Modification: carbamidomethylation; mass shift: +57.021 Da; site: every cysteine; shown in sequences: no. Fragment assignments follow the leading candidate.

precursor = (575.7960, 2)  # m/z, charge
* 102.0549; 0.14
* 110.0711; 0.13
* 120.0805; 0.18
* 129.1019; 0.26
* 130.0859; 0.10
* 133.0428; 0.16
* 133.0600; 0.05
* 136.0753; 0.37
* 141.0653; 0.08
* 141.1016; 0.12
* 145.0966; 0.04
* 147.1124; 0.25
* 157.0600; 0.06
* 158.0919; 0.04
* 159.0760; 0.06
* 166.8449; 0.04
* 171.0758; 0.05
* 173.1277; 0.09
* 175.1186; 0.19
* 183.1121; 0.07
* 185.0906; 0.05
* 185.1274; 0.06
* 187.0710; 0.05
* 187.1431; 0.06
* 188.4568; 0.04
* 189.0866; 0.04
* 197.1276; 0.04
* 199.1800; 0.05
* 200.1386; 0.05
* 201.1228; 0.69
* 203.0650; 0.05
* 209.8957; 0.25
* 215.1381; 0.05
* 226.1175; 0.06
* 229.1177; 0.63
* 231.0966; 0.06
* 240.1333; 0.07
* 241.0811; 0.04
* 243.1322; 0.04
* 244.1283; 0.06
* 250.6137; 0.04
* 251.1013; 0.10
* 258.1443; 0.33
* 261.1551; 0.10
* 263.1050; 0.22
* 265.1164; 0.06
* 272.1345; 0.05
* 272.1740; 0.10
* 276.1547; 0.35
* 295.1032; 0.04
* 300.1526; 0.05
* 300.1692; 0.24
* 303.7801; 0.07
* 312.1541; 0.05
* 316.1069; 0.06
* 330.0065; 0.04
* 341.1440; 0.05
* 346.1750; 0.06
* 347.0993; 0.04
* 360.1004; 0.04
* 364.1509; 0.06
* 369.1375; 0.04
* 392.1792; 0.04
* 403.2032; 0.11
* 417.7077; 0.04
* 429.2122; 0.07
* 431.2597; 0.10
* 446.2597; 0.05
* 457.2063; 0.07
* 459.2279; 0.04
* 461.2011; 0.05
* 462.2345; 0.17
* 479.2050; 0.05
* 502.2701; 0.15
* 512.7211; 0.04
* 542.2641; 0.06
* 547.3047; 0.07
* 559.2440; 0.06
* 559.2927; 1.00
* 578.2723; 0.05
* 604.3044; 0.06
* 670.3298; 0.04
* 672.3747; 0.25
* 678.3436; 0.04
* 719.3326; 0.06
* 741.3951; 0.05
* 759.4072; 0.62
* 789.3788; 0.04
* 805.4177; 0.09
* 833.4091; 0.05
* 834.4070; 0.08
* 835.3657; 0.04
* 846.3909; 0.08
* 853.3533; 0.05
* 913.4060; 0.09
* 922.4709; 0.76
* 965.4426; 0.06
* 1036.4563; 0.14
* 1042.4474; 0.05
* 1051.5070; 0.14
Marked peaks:
175.1186,y(1) +R
403.2032,y(3) +NN
502.2701,y(4) +V
559.2927,y(5) +G
672.3747,y(6) +I
759.4072,y(7) +S
922.4709,y(8) +Y
1051.5070,y(9) +E
229.1177,b(2) +VE
392.1792,b(3) +Y
158.0919,y(1)-NH3
272.1345,y(2)-NH3
542.2641,y(5)-NH3
741.3951,y(7)-H2O
461.2011,b(4)-H2O
201.1228,a(2)
240.1333,internal SIG-H2O
251.1013,internal YS
258.1443,internal SIG
102.0549,Imm-E
136.0753,Imm-Y
Peptide: VEYSIGVNNR, 99%
PTMs: none
Bonds covered: 8 of 9
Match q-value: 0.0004
Protein match: Plasminogen activator inhibitor 1 RNA-binding protein-like isoform X1 (LOC116301688, A0A6P8IIE3)
Peptide ends: one end was not made by the enzyme

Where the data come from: The sample was prepared from Actinia fragacea. Experimental condition: extract: SDT buffer protein extract, trypsin digest. Digestion: trypsin. Instrument: Q Exactive HF (fragmentation by HCD).